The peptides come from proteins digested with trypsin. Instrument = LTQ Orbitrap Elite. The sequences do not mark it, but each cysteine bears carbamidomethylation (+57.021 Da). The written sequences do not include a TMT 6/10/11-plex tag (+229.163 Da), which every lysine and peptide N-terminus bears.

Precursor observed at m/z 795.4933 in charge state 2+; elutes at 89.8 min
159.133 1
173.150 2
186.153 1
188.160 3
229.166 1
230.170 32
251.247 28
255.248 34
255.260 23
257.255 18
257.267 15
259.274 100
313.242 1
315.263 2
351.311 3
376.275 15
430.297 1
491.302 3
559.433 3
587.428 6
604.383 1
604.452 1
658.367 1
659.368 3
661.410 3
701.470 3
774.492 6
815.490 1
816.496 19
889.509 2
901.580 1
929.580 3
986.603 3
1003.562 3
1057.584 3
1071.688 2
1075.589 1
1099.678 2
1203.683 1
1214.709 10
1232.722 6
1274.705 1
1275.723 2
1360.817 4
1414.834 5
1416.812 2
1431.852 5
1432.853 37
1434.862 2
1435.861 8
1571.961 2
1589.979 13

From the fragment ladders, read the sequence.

In neutral form, the 2+ precursor at m/z 795.4933 has a mass of 1588.972 Da.

The y ions, taken from the C-terminus, build up from water plus a proton (19.018):
y1 376.275: +357.257 = K(+229.16)
y2 491.302: +115.027 = D
y3 604.383: +113.081 = L/I
y4 661.410: +57.027 = G
y5 774.492: +113.082 = L/I
y6 889.509: +115.017 = D
y7 1003.562: +114.053 = N
The last y ion falls 586.42 short of MH+, which corresponds to K(+229.16) with the terminal +229.16

b ladder, starting at 1.007 for a proton, read from the N-terminus:
b1 587.428: +586.421 = K(+229.16) with the terminal +229.16
b2 701.470: +114.042 = N
b3 816.496: +115.026 = D
b4 929.580: +113.084 = L/I
b5 986.603: +57.023 = G
b6 1099.678: +113.075 = L/I
b7 1214.709: +115.031 = D
Remainder from the last b ion to MH+ minus water: 357.26 = K(+229.16)

KNDLGLDK matches; calculated mass 1588.976 Da. Note that the steps do not separate L from I.

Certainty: very strong, 99%
Fragment ions:
mz,ion
230.170,cleaved tag
376.275,y(1)
491.302,y(2)
559.433,a(1)
587.428,b(1)
604.383,y(3)
661.410,y(4)
701.470,b(2)
774.492,y(5)
816.496,b(3)
889.509,y(6)
901.580,a(4)
929.580,b(4)
986.603,b(5)
1003.562,y(7)
1071.688,a(6)
1099.678,b(6)
1214.709,b(7)
1589.979,prec